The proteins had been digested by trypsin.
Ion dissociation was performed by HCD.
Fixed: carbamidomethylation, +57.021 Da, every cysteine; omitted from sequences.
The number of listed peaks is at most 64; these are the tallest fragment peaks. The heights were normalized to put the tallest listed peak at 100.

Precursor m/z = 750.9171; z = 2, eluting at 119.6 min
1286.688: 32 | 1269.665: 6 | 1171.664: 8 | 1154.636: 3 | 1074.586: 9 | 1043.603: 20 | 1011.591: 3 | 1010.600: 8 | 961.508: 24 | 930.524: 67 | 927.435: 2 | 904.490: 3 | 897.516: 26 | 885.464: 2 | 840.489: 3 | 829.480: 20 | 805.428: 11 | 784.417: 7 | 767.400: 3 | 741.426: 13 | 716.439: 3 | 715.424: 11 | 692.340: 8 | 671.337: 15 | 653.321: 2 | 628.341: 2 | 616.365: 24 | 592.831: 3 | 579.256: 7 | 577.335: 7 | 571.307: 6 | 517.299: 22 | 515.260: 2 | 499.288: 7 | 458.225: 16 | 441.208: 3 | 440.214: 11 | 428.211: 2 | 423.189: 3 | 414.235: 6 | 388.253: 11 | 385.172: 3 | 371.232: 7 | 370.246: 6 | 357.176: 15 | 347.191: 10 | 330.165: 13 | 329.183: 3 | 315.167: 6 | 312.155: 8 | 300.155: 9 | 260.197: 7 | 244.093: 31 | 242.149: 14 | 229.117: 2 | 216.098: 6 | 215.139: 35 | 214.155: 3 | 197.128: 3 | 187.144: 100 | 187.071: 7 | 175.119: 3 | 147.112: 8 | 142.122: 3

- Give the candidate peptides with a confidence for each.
  TIDQITNVVEQIK (99%)

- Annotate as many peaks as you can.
  - 147.112: y1
- 260.197: y2
- 388.253: y3
- 517.299: y4
- 616.365: y5
- 715.424: y6
- 829.480: y7
- 930.524: y8
- 1043.603: y9
- 1171.664: y10
- 1286.688: y11
- 215.139: b2
- 330.165: b3
- 458.225: b4
- 571.307: b5
- 885.464: b8
- 370.246: y3-H2O
- 371.232: y3-NH3
- 499.288: y4-H2O
- 1154.636: y10-NH3
- 577.335: y10-H2O²⁺
- 1269.665: y11-NH3
- 197.128: b2-H2O
- 312.155: b3-H2O
- 440.214: b4-H2O
- 187.144: a2
- 214.155: internal QI-CO
- 216.098: internal TN
- 229.117: internal ID
- 242.149: internal QI
- 244.093: internal DQ
- 315.167: internal TNV
- 329.183: internal ITN
- 357.176: internal IDQ
- 414.235: internal TNVV
Probable second peptide in the scan: GELQLGVLIEQM[Oxidation]R (2+, m/z 751.40): y1 175.119, b2 187.071, b3 300.155, b4 428.211, y4 579.256, y5 692.340, y7 904.490, y8 961.508